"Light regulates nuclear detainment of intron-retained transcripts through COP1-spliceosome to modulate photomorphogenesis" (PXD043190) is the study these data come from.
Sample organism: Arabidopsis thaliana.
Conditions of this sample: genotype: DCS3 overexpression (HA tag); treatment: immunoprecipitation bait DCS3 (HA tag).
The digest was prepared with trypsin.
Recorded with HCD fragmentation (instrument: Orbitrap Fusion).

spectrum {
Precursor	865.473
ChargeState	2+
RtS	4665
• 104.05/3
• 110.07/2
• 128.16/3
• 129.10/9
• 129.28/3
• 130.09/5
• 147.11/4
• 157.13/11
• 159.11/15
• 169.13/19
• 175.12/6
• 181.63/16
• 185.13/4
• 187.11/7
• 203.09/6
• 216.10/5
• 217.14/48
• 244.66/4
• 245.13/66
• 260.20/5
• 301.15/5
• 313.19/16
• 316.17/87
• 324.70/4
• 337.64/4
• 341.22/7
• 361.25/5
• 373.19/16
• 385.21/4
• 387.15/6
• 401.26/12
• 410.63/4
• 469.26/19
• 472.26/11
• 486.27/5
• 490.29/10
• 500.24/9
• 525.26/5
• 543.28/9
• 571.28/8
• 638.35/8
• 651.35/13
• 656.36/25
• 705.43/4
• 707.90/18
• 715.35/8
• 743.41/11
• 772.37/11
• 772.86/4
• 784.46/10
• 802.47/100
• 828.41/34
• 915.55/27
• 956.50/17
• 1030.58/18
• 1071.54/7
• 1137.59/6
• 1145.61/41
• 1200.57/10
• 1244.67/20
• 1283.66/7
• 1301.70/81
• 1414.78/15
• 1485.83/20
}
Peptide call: IMAIGVDDIPSKETLK (confidence 0.99)
Formula: C76H132N18O25S
Theoretical neutral mass: 1728.9332 Da
Intensity explained: 72%
Cleavages seen: 12 of 15
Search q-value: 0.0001
Specificity: one end was not made by the enzyme
Residues the ladder does not order: I1-M2, P10-K12
Peak identities: 104.05 Imm-M, 129.10 y1-H2O, 130.09 y1-NH3, 147.11 y1, 157.13 int AI-CO, 185.13 int AI, 203.09 int MA, 217.14 a2, 245.13 b2, 260.20 y2, 313.19 int PSK, 316.17 b3, 341.22 int AIGV, 361.25 y3, 373.19 int MAIG, 385.21 int IGVD, 387.15 int GVDD, 486.27 b5, 490.29 y4, 543.28 int PSKET, 651.35 y12^2, 656.36 int PSKETL, 707.90 y13^2, 743.41 y14^2, 784.46 y7-H2O, 802.47 y7, 915.55 y8, 1030.58 y9, 1145.61 y10, 1244.67 y11, 1301.70 y12, 1414.78 y13, 1485.83 y14